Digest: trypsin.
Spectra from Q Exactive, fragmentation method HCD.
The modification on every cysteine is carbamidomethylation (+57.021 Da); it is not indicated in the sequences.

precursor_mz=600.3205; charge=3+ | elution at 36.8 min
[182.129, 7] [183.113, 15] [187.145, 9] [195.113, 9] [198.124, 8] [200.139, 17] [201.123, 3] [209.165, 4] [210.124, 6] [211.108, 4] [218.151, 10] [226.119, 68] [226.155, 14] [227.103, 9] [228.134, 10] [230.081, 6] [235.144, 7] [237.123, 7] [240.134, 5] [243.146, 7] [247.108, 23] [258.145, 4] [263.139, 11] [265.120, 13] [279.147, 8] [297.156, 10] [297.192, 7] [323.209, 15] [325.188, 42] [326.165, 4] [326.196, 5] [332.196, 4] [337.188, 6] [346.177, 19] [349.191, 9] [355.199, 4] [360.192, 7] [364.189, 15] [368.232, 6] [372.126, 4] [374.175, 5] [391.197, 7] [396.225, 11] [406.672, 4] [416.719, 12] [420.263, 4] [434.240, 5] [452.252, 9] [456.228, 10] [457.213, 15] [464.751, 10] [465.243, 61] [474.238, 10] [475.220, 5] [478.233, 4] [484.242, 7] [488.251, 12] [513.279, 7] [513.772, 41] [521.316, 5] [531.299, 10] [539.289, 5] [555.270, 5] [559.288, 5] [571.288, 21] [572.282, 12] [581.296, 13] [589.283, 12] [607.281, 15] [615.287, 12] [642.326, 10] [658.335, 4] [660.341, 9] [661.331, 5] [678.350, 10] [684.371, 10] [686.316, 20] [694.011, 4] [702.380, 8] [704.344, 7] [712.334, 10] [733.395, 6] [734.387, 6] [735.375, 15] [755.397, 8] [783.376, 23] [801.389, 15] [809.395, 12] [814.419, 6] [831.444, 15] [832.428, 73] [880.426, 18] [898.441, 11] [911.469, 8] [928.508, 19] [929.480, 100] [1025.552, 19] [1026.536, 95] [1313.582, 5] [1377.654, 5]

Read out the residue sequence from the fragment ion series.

With m/z 600.3205 and charge 3+, the precursor has a neutral mass of 1797.940 Da.

y ions, from the C-terminus, starting at water plus a proton (19.018):
y2 218.151: +199.133 = maybe A + K; order not shown
y3 349.191: +131.040 = M
y4 478.233: +129.042 = possibly E
y5 607.281: +129.048 = E
y6 735.375: +128.094 = K
y7 832.428: +97.053 = P
y8 929.480: +97.052 = P
y9 1026.536: +97.056 = P
Taking the last y ion from MH+ leaves 772.41 = a gap that this step does not resolve

b series (read from the N-terminus; start 1.007, a proton):
b 297.156: +296.149 = a gap that this step does not resolve
b 396.225: +99.069 = V
b 559.288: +163.063 = Y
b 660.341: +101.053 = T

Across the two ladders, b 660.341 to the complement of y 1026.536: 113.08 = L/I

Putting the steps together: [gap 296.149]VYTLPPPKE[gap 129.042]M[gap 199.133]. This is not a full sequence. L = Leu or Ile.

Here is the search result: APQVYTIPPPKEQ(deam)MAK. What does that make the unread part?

Gap 296.149 -> APQ (296.148)
Gap 129.042 -> Q(deam) (129.043)
Gap 199.133 -> AK (199.132)
Its calculated mass is 1797.934 Da, and the precursor gives 1797.940.

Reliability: secure
Assigned peaks: 200.139 is y2-H2O, 201.123 is y2-NH3, 218.151 is y2, 279.147 is b3-H2O, 297.156 is b3, 323.209 is int PPK, 325.188 is int PQV, 337.188 is int PKE-H2O, 346.177 is int VYT-H2O, 349.191 is y3, 355.199 is int PKE, 364.189 is int VYT, 368.232 is a4, 391.197 is int QVY, 396.225 is b4, 416.719 is y7 2+, 420.263 is int PPPK, 452.252 is int PPKE, 465.243 is y8 2+, 478.233 is y4, 484.242 is int PKEQ(deam), 488.251 is int PQVY, 513.772 is y9 2+, 531.299 is a5, 559.288 is b5, 581.296 is int PPKEQ(deam), 607.281 is y5, 615.287 is int PKEQ(deam)M, 642.326 is b6-H2O, 660.341 is b6, 678.350 is int PPPKEQ(deam), 702.380 is y12 2+, 712.334 is int PPKEQ(deam)M, 735.375 is y6, 814.419 is y7-H2O, 832.428 is y7, 911.469 is y8-H2O, 929.480 is y8, 1026.536 is y9